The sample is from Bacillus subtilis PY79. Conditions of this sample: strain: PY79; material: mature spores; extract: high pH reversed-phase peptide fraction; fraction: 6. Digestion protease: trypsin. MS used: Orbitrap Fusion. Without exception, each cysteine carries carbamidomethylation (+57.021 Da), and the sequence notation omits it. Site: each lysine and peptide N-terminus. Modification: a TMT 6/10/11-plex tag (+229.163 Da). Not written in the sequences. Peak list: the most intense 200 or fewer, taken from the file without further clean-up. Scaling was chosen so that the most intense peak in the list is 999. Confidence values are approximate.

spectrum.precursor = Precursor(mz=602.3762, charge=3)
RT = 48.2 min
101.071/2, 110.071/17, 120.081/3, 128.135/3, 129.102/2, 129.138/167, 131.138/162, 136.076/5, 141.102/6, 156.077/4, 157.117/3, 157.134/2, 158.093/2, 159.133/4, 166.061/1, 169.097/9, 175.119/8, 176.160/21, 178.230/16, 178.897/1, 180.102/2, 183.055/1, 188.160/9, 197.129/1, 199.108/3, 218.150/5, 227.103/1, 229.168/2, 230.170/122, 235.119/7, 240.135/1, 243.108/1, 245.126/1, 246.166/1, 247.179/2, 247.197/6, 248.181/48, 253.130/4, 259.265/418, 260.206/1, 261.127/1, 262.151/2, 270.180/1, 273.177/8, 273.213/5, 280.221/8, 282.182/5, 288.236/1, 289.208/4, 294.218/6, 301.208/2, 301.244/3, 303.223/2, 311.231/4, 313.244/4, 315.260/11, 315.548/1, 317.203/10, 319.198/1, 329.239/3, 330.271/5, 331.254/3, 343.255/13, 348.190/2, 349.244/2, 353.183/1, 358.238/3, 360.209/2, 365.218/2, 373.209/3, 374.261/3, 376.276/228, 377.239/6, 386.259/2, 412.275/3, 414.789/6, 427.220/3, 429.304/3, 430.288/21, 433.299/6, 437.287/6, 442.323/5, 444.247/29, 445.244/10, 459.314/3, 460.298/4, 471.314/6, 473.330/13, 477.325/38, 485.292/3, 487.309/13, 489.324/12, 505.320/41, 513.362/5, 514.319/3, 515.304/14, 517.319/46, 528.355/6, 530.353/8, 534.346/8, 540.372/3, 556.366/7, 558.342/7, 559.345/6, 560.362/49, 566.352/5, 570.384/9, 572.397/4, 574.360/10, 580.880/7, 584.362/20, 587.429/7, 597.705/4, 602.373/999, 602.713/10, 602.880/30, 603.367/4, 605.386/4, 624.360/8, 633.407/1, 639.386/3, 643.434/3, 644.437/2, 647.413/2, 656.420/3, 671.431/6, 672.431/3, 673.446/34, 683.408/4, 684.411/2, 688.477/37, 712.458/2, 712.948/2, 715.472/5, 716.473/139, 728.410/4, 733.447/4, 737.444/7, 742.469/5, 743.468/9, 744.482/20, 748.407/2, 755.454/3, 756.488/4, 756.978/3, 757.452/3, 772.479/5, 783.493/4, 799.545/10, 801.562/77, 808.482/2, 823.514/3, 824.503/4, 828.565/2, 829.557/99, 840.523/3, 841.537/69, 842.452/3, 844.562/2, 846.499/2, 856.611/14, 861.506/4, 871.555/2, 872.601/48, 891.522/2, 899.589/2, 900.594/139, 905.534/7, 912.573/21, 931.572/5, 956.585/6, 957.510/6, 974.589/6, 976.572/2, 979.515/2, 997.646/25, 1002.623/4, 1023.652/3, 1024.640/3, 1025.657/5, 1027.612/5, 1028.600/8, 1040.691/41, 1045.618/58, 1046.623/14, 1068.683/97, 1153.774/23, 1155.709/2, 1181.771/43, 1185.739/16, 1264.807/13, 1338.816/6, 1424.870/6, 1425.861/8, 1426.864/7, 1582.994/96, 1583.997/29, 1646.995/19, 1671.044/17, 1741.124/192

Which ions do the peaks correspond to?
- reporter ion, 128.135
- reporter ion, 129.138
- reporter ion, 131.138
- intact tag, 230.170
- int(APA), 240.135
- int(IAP), 282.182
- b1++, 294.218
- y1, 376.276
- y2-H2O, 459.314
- y2-NH3, 460.298
- y2, 477.325
- y3-CH4SO, 560.362
- b1, 587.429
- y3, 624.360
- y4-CH4SO, 673.446
- a2, 688.477
- b2, 716.473
- y4, 737.444
- y5-CH4SO, 744.482
- a3, 801.562
- y5, 808.482
- b3, 829.557
- y6-CH4SO, 841.537
- a4, 872.601
- b4, 900.594
- y6, 905.534
- y7-CH4SO, 912.573
- y7, 976.572
- b5, 997.646
- y8-CH4SO, 1025.657
- a6, 1040.691
- b6, 1068.683
- a7, 1153.774
- b7, 1181.771
- b8-CH4SO, 1264.807

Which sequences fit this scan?
  KEIAPALM(+15.99)TK (confidence 99%)